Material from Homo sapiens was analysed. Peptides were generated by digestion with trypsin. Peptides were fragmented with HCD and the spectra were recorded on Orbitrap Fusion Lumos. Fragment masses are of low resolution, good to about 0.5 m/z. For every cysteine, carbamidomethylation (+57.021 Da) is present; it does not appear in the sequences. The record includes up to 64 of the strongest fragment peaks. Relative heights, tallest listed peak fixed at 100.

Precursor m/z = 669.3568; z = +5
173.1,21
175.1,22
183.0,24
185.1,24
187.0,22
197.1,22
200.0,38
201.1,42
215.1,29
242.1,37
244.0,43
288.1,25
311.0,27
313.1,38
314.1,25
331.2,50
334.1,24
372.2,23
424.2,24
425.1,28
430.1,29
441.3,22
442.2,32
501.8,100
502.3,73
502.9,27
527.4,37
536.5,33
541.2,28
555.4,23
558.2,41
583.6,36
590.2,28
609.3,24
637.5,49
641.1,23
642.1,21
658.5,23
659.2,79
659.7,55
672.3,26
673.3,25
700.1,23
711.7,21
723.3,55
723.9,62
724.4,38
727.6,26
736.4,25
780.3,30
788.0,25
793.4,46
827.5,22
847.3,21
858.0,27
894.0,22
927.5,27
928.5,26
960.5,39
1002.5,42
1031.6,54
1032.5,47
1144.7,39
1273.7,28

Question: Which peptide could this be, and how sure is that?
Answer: RKLEGDSTDLSDQIAELQAQIAELKMQLAK [high]

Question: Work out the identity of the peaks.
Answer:
331.2: y3
590.2: y5
960.5: y8
1031.6: y9
1144.7: y10
672.3: y12++
736.4: y13++
527.4: b4
1002.5: b9
501.8: b9++
558.2: b10++
659.2: b12++
723.3: b13++
441.3: y4-H2O
927.5: b17-H2O++
200.0: b3++ or y2-H2O

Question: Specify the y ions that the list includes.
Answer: y3, y5, y8, y9, y10, y12 and y13.